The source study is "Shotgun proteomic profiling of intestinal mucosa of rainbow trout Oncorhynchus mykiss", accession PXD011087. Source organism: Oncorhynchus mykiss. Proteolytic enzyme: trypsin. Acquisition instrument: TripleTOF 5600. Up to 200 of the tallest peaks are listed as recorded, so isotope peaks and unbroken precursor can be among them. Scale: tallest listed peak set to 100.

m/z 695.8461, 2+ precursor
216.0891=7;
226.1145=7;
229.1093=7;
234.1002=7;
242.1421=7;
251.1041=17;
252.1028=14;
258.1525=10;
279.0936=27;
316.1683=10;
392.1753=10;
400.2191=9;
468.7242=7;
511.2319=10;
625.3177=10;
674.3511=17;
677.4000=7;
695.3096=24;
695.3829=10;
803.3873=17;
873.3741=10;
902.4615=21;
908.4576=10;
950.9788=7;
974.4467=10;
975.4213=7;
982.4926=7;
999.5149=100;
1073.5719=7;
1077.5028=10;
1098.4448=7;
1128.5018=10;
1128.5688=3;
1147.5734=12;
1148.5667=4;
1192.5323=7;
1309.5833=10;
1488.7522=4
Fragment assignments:
- 674.3511: y5
- 803.3873: y6
- 902.4615: y7
- 999.5149: y8
- 279.0936: b2
- 392.1753: b3
- 974.4467: b8
- 400.2191: y3-17
- 982.4926: y8-17
- 251.1041: a2
Call: DYIPVEQEELR
Match confidence: confident
Also possible: none found
Mods: none; Formula: C61H95N15O22; Precursor error: +0.0 ppm; Backbone bonds with an ion: 6 of 10; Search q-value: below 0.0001; Residues whose order the peaks leave open: D1-Y2, Q7-E8, E9-R11